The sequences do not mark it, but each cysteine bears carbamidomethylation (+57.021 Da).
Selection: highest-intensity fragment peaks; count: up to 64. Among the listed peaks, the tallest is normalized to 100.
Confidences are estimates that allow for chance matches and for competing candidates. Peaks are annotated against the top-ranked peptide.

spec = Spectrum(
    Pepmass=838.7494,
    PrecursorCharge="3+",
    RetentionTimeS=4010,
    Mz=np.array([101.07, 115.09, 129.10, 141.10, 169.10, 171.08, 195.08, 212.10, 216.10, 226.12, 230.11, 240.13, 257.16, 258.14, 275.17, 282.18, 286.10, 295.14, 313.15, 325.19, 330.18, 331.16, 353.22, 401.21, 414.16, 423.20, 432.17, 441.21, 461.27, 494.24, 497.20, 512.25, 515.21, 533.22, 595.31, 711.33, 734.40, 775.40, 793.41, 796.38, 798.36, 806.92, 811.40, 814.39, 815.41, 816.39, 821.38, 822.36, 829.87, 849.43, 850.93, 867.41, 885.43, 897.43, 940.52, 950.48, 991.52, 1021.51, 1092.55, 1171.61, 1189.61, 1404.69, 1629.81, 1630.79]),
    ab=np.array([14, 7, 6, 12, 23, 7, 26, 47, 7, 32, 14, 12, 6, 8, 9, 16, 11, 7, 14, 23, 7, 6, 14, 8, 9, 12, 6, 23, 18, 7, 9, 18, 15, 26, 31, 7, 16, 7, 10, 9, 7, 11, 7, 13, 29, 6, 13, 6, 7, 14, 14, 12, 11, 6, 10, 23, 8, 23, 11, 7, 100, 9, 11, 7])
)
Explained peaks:
275.17,y2+ +QK
461.27,y4+ +SV
734.40,y7+ +SSV
849.43,y8+ +D
950.48,y9+ +T
1021.51,y10+ +A
1092.55,y11+ +A
1189.61,y12+ +P
595.31,y12++
1404.69,y14+ +SQ
1629.81,y16+ +PQ
815.41,y16++
850.93,y17++ +A
991.52,y20++ +PAI
432.17,b4+
533.22,b5+ +T
814.39,b8+ +PAI
885.43,b9+ +A
129.10,y1-H2O+
257.16,y2-H2O+
258.14,y2-NH3+
286.10,b3-H2O+
414.16,b4-H2O+
515.21,b5-H2O+
796.38,b8-H2O+
867.41,b9-H2O+
141.10,internal PA-CO
169.10,internal PA
212.10,internal TQ-H2O
216.10,internal QS
226.12,internal PQ
230.11,internal TQ
240.13,internal PAA
282.18,internal PAI
295.14,internal PQS-H2O
313.15,internal PQS
331.16,internal TQT
353.22,internal PAIA
441.21,internal PQSQ
101.07,immonium Q
First choice: DSTQTPAIAPQSQPAATDSSVSVQK (0.99)
Modifications: none
Elemental formula: C104H172N30O42
Calculated monoisotopic mass: 2513.2245 Da
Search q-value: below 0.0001
Protein: Carnitine O-palmitoyltransferase 2, mitochondrial (Cpt2, P52825)
Position in protein: 390-414
Observed mass: 2513.226 Da

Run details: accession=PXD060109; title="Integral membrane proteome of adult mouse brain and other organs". Sample from Mus musculus. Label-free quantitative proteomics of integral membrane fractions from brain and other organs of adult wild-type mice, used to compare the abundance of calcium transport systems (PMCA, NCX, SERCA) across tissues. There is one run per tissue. The proteins were cleaved with trypsin.